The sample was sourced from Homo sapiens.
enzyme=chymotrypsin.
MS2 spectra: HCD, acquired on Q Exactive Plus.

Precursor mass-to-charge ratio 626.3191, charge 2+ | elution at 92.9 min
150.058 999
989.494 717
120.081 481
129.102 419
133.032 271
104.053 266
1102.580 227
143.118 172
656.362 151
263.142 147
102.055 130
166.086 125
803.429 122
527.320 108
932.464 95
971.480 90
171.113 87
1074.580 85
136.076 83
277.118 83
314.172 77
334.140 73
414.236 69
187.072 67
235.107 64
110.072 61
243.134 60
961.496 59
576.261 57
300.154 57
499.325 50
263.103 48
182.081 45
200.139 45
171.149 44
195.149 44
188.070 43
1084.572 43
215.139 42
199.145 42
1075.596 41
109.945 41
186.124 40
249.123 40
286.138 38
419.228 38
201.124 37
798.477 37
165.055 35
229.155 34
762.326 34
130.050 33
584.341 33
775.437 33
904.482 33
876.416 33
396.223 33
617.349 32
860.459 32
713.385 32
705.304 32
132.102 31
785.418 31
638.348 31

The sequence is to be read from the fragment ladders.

With m/z 626.3191 and charge 2+, the precursor has a neutral mass of 1250.624 Da.

Beginning at a proton (1.007), read the b ions from the N-terminus:
b? 414.236: +413.229 = an unread stretch
b? 527.320: +113.084 = L/I
b? 656.362: +129.042 = E
b? 803.429: +147.067 = F
b? 932.464: +129.035 = E
b? 989.494: +57.030 = G
b? 1102.580: +113.086 = L/I
What is left from the last b ion to MH+ less water: 131.04 = M

Putting the steps together: [413.229]LEFEGLM. This is not a full sequence. L is written for L/I.

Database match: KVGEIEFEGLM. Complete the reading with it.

413.229 Da is KVGE, whose residues add up to 413.227.
The whole peptide comes to 1250.622 Da, against 1250.624 measured.

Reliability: 99%
What each peak is: 150.058 (y_1); 989.494 (b_9); 120.081 (immonium F); 104.053 (immonium M); 1102.580 (b_10); 143.118 (internal GL-CO); 656.362 (b_6); 263.142 (y_2); 102.055 (immonium E); 803.429 (b_7); 527.320 (b_5); 932.464 (b_8); 971.480 (b_9-H2O); 171.113 (internal GL); 1074.580 (a_10); 277.118 (internal EF); 334.140 (internal FEG); 414.236 (b_4); 187.072 (internal GE); 243.134 (internal EI); 961.496 (a_9); 300.154 (internal GEI); 499.325 (a_5); 1084.572 (b_10-H2O); 215.139 (internal EI-CO); 249.123 (internal EF-CO); 286.138 (internal VGE); 775.437 (a_7); 904.482 (a_8); 396.223 (b_4-H2O); 785.418 (b_7-H2O); 638.348 (b_6-H2O)